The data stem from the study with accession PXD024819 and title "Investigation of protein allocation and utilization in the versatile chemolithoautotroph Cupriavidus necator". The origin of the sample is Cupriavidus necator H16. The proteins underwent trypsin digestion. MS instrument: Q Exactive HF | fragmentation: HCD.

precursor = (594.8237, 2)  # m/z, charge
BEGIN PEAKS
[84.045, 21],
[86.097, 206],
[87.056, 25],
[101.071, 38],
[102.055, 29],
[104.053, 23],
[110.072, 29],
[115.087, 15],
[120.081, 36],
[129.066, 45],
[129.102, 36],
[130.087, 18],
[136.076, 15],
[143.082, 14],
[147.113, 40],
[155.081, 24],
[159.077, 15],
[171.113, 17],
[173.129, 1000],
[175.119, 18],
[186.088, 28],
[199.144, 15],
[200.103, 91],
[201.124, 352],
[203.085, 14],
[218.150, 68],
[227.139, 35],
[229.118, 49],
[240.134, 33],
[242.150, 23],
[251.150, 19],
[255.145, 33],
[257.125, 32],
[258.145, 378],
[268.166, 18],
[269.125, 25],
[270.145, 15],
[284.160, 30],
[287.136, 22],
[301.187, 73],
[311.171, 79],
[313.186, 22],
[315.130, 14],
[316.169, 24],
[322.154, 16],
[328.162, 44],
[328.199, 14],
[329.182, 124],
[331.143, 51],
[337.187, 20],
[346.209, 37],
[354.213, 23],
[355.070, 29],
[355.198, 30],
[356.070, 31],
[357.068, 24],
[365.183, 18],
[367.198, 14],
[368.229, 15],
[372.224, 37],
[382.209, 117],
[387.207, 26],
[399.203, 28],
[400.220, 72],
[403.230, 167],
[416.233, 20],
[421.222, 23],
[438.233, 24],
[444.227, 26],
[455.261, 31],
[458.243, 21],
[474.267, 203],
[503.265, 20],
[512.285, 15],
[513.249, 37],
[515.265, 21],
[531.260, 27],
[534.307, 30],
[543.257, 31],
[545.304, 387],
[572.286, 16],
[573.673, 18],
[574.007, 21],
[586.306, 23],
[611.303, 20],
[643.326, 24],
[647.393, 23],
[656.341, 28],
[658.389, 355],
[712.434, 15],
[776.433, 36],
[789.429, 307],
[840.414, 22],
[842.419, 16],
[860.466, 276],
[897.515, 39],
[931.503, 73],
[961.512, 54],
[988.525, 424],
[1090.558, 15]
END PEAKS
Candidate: SLGAAMIAAGQAK
Reliability: confident
Mods: none | Precursor error: -0.3 ppm | Bonds covered: 11 of 12 | Observed mass: 1187.633 Da | Residues whose order the peaks leave open: S1-L2
Assignments:
- 84.05: Imm-Q-NH3
- 86.10: Imm-L/I
- 101.07: Imm-Q
- 104.05: Imm-M
- 115.09: int. AA-CO
- 129.07: int. GA
- 129.10: y1-H2O
- 130.09: y1-NH3
- 143.08: int. AA
- 147.11: y1
- 171.11: int. LG
- 173.13: a2
- 186.09: int. GQ
- 200.10: int. QA
- 201.12: b2
- 203.09: int. AM
- 218.15: y2
- 240.13: b3-H2O
- 242.15: int. LGA
- 257.13: int. AGQ
- 258.15: b3
- 301.19: a4
- 311.17: b4-H2O
- 313.19: int. LGAA
- 316.17: int. AMI
- 328.16: int. AAGQ
- 328.20: y3-H2O
- 329.18: b4
- 331.14: int. GAAM
- 346.21: y3
- 372.22: a5
- 382.21: b5-H2O
- 387.21: int. AAMI
- 400.22: b5
- 403.23: y4
- 474.27: y5
- 503.27: a6
- 513.25: b6-H2O
- 531.26: b6
- 545.30: y6
- 586.31: p-NH3++
- 658.39: y7
- 789.43: y8
- 860.47: y9
- 931.50: y10
- 988.53: y11
Probably co-isolated: HLYEIASETQSEFTK/3 at m/z 594.96, with b2 251.15, b4 543.26, y5 611.30, b5 656.34, y7 840.41